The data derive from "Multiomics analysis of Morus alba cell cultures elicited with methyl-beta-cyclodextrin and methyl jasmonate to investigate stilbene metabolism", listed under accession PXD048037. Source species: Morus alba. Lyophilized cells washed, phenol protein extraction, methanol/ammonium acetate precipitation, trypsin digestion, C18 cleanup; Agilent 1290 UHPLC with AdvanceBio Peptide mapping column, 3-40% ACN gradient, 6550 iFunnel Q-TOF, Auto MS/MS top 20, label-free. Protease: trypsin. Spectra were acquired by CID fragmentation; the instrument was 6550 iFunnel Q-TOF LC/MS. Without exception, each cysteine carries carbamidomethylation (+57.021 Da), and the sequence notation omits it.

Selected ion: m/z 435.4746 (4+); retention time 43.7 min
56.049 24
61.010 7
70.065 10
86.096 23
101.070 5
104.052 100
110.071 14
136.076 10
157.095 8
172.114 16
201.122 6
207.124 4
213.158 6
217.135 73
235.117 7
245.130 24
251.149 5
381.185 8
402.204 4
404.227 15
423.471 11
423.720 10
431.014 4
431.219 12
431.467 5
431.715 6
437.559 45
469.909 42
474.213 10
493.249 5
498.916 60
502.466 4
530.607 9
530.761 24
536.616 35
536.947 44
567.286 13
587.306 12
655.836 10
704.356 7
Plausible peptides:
* MLSPHILGEGHYGTAR - 0.99
Modifications: none | Monoisotopic mass: 1737.8621 Da | Precursor error: +4.1 ppm | Explained intensity: 84% | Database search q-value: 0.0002 | Protein: ATP synthase subunit beta (L484_025862, W9R2H6) | Position in protein: 433-448 | Observed mass: 1737.869 Da | Residues the ladder does not order: G8-E9, G13-R16
What each peak is: 70.065: imm P | 86.096: imm L/I | 104.052: imm M | 110.071: imm H | 136.076: imm Y | 201.122: internal LS | 207.124: internal PH-CO | 217.135: a2 | 235.117: internal PH | 245.130: b2 | 251.149: internal HI | 381.185: y7^2 | 404.227: y4 | 431.219: p-NH3^4 | 431.467: p-NH3^4 M+1 | 431.715: p-NH3^4 M+2 | 437.559: y12^3 | 469.909: y13^3 | 474.213: y9^2 | 498.916: y14^3 | 530.761: y10^2 | 536.616: y15^3 | 536.947: y15^3 M+1 | 567.286: y5 | 587.306: y11^2 | 655.836: y12^2 | 704.356: y6